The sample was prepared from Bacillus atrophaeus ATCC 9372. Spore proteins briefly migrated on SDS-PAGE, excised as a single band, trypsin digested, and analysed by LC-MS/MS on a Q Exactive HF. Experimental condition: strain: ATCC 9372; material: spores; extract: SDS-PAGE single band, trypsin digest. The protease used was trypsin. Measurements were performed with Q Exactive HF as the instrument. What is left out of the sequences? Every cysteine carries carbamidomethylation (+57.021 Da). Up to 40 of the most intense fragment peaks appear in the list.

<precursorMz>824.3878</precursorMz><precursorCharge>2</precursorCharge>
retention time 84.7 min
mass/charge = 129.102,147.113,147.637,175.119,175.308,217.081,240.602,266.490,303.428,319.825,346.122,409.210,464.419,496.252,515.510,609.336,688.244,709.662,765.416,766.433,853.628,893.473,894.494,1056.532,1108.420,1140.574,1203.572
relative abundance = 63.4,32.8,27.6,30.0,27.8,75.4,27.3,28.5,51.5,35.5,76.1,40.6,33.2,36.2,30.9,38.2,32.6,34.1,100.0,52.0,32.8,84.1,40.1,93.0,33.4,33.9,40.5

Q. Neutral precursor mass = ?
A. The expression (m/z − 1.00728) × 2 evaluates to 1646.761 Da.

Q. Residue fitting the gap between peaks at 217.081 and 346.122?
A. Peak-to-peak difference 129.041; matches glutamate (E), residue mass 129.043.

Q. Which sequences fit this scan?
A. SEEVM(+15.99)YQGVLSYAR - 99%

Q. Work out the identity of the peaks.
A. 175.119: y1 | 217.081: b2 | 346.122: b3 | 409.210: y3 | 496.252: y4 | 609.336: y5 | 765.416: y7 | 893.473: y8 | 1056.532: y9 | 1203.572: y10

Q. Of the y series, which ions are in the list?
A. y1, y3, y4, y5, y7, y8, y9 and y10.

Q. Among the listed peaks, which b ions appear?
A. b2 and b3.

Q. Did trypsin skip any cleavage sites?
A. None.